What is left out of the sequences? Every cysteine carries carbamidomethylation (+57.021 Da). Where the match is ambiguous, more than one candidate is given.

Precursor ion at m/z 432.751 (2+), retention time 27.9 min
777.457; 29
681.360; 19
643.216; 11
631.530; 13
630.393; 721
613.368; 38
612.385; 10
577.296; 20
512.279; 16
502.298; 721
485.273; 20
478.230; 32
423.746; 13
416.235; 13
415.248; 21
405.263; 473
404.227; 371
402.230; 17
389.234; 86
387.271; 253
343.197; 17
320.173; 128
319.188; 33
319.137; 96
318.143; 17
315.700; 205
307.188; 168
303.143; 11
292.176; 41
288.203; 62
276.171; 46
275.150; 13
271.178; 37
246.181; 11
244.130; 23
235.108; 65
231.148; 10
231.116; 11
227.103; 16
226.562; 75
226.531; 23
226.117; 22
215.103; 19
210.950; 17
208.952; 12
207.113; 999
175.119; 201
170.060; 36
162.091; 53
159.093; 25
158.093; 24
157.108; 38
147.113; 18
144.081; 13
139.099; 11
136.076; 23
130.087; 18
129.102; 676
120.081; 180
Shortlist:
1. SFKDVIR (99%)
Modifications: none
Calculated mass: 863.4865 Da
Intensity explained: 63%
Bond coverage: 6 of 6
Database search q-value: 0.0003
Source protein: Peptide ABC transporter substrate-binding protein (CBS1_06675, A0ABX5QSF3)
Taxon: Fervidobacterium changbaicum
Measured neutral mass: 863.487 Da
Stretches of unproven order: none
Fragment ions:
777.457; 29 <y6>
681.360; 19 <?>
643.216; 11 <?>
631.530; 13 <?>
630.393; 721 <y5>
613.368; 38 <y5-17>
612.385; 10 <y5-18>
577.296; 20 <b5>
512.279; 16 <?>
502.298; 721 <y4>
485.273; 20 <y4-17>
478.230; 32 <b4>
423.746; 13 <p-18^2>
416.235; 13 <?>
415.248; 21 <?>
405.263; 473 <?>
404.227; 371 <?>
402.230; 17 <?>
389.234; 86 <y6^2>
387.271; 253 <y3>
343.197; 17 <internal KDV>
320.173; 128 <?>
319.188; 33 <?>
319.137; 96 <?>
318.143; 17 <?>
315.700; 205 <y5^2>
307.188; 168 <y5-17^2>
303.143; 11 <?>
292.176; 41 <?>
288.203; 62 <y2>
276.171; 46 <internal FK>
275.150; 13 <?>
271.178; 37 <y2-17>
246.181; 11 <?>
244.130; 23 <internal KD>
235.108; 65 <b2>
231.148; 10 <?>
231.116; 11 <?>
227.103; 16 <?>
226.562; 75 <?>
226.531; 23 <?>
226.117; 22 <?>
215.103; 19 <internal DV>
210.950; 17 <?>
208.952; 12 <?>
207.113; 999 <a2>
175.119; 201 <y1>
170.060; 36 <?>
162.091; 53 <?>
159.093; 25 <?>
158.093; 24 <y1-17>
157.108; 38 <y1-18>
147.113; 18 <?>
144.081; 13 <?>
139.099; 11 <?>
136.076; 23 <?>
130.087; 18 <?>
129.102; 676 <?>
120.081; 180 <immonium F>

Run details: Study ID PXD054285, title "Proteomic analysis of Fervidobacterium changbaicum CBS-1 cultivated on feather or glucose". Source organism: Fervidobacterium changbaicum. The sample: strain: CBS-1; genome: CP026721. Enzymatic digestion was performed using trypsin. Mass spectrometer: Orbitrap Exploris 480.